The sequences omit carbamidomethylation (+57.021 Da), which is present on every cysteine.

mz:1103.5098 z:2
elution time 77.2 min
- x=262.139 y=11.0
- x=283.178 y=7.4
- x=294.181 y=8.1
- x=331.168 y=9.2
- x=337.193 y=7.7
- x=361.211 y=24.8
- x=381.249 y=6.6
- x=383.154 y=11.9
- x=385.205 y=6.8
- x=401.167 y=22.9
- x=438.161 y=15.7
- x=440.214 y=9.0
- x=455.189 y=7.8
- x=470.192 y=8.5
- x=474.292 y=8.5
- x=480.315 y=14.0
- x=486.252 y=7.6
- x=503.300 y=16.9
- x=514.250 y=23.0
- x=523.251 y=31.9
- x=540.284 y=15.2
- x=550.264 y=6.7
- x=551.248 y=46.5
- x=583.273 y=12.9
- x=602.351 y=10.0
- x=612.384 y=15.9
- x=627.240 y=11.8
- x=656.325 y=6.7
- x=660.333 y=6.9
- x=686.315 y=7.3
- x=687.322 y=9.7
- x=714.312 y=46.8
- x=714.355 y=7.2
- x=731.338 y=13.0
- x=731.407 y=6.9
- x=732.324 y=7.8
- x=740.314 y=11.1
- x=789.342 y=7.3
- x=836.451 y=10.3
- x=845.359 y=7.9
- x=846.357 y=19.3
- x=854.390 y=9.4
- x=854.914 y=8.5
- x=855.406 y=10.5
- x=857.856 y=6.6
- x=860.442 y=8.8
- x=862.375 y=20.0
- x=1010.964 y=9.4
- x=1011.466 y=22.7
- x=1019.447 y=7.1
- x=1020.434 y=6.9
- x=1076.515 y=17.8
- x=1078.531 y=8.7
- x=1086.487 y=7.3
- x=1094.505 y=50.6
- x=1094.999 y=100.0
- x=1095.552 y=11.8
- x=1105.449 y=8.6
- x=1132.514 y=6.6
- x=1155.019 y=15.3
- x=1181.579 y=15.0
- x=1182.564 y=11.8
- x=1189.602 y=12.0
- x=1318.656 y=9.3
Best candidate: QGPDGIYMYDTESFQLVDK
Posterior probability: 99%
Chemical formula: C98H144N22O34S
Calculated monoisotopic mass: 2204.9936 Da
Share of listed intensity explained: 44%
Backbone bonds with an ion: 10 of 18
Measured neutral mass: 2205.005 Da
Identified fragments: 1094.999 -> parent-NH3++, 1094.505 -> parent-H2O++, 714.312 -> b7-NH3+, 551.248 -> b6-NH3+, 361.211 -> y3+, 862.375 -> b8+, 438.161 -> b5-NH3+, 1181.579 -> y10+, 731.338 -> b7+, 262.139 -> y2+, 836.451 -> y7+, 602.351 -> y5+, 1010.964 -> y17++, 474.292 -> y4+, 845.359 -> b8-NH3+, 455.189 -> b5+, 731.407 -> y6-H2O+, 550.264 -> b6-H2O+

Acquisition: The biological material was derived from Adineta vaga. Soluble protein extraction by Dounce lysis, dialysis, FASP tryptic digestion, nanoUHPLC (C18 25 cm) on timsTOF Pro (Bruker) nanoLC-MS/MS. Sample details: material: whole animal soluble protein extract. enzyme=trypsin. The data come from timsTOF Pro.